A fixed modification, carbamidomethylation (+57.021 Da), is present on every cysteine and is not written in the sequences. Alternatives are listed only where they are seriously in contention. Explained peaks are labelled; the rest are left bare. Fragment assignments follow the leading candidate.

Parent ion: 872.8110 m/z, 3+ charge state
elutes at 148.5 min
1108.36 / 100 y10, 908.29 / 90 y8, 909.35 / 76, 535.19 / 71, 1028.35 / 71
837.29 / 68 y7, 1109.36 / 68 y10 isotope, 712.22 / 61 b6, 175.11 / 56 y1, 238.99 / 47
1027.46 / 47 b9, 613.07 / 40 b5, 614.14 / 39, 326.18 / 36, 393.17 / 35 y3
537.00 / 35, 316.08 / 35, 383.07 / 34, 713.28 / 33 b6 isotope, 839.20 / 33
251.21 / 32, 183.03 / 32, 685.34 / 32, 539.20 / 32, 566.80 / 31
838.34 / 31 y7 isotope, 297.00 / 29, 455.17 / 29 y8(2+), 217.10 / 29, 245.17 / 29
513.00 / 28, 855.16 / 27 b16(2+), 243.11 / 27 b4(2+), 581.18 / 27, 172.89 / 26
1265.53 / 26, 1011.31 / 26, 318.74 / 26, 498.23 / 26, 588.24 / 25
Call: KEIIEVPFAPLDGVTVASEVEAFR
Match confidence: high
Formula: C120H190N28O37; Mass error: +10.1 ppm; Explained intensity: 43%; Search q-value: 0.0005; Measured neutral mass: 2615.411 Da

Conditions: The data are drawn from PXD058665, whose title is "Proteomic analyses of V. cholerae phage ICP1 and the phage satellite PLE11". The study's record names Vibrio cholerae O1 biovar El Tor str. N16961 and Vibrio phage ICP1_2006_E. Conditions of this sample: strain: ICP1_2006_Dha_E deltaCRISPR deltacas2-3; material: purified ICP1 virions; genotype: PLE-negative host; treatment: infection with ICP1_2006_Dha_E deltaCRISPR deltacas2-3 at MOI 2.5. enzyme=trypsin. Precursors were fragmented using HCD; instrument: Orbitrap Fusion Lumos. Low-resolution MS/MS; allow 0.5 m/z on fragment masses.